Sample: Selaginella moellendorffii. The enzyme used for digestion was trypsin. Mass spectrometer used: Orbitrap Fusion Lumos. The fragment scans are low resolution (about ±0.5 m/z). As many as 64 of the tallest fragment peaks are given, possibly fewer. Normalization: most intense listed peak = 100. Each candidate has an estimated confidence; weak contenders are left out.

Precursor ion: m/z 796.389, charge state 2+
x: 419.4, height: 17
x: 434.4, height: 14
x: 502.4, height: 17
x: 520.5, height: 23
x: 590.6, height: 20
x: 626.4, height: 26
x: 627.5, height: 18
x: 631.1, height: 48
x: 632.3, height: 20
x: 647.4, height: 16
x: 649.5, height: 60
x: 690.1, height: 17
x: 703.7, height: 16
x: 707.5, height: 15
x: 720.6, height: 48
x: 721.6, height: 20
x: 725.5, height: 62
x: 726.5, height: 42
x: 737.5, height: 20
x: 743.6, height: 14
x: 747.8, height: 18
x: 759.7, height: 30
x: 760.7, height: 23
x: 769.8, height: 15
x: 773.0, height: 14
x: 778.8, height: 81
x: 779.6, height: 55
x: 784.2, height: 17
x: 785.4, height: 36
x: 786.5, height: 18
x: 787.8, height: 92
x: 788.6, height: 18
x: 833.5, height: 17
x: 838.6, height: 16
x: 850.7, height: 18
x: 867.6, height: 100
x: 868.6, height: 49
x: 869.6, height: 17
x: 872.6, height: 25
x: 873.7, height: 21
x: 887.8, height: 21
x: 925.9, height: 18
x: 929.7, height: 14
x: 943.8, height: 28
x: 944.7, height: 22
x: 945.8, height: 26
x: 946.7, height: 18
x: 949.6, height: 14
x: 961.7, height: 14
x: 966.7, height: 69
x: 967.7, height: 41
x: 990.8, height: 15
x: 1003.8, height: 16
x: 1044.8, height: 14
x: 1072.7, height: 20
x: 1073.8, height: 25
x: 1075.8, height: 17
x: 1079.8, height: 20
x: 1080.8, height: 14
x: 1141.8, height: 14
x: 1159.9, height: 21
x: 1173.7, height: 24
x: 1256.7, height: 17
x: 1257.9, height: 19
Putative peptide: DYSFLVFAETTNGK (firm, 99%)
Modifications: none
Elemental formula: C73H106N16O24
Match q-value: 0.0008
Precursor neutral mass: 1590.763 Da
Residues the ladder does not order: D1-F4, T11-K14
Identified fragments: 419.4 is y4, 434.4 is y8(2+), 502.4 is y5-H2O, 520.5 is y5, 626.4 is b5, 649.5 is y6, 707.5 is b6-H2O, 720.6 is y7, 721.6 is y7 iso1, 725.5 is b6, 787.8 is precursor-H2O(2+), 867.6 is y8, 868.6 is y8 iso1, 872.6 is b7, 943.8 is b8, 966.7 is y9, 967.7 is y9 iso1, 1072.7 is b9, 1079.8 is y10, 1080.8 is y10 iso1, 1173.7 is b10, 1256.7 is b11-H2O